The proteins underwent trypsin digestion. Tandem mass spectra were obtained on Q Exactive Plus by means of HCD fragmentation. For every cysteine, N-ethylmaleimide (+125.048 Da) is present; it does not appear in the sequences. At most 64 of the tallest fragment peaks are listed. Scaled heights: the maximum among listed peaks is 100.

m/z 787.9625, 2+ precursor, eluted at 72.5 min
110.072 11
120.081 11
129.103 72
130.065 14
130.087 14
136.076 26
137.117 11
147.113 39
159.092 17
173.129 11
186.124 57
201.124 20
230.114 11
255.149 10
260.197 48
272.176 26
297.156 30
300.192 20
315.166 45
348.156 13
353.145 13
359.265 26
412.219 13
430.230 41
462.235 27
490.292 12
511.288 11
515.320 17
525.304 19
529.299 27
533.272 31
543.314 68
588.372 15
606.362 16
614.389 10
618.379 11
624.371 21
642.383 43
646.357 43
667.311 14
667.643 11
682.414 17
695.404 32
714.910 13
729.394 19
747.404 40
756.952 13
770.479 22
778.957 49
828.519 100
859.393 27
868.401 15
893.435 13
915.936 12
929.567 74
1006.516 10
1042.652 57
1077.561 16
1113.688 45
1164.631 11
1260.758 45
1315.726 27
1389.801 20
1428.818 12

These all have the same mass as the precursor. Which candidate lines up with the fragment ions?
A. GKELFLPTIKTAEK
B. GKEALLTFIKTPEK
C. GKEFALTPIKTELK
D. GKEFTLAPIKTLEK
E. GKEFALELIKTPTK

C

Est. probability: 99%
Labelled peaks:
  120.08 imm(F)
  129.10 y(1)-H2O
  130.09 y(1)-NH3
  147.11 y(1)
  186.12 b(2)
  260.20 y(2)
  297.16 b(3)-H2O
  315.17 b(3)
  348.16 EFA internal
  462.24 b(4)
  490.29 y(4)
  533.27 b(5)
  618.38 y(5)
  646.36 b(6)
  682.41 PIKTEL internal
  695.40 y(12) 2+
  714.91 b(13) 2+
  729.39 b(7)-H2O
  747.40 b(7)
  778.96 prec-H2O 2+
  828.52 y(7)
  929.57 y(8)
  1042.65 y(9)
  1113.69 y(10)
  1260.76 y(11)
  1315.73 b(12)
  1389.80 y(12)
  1428.82 b(13)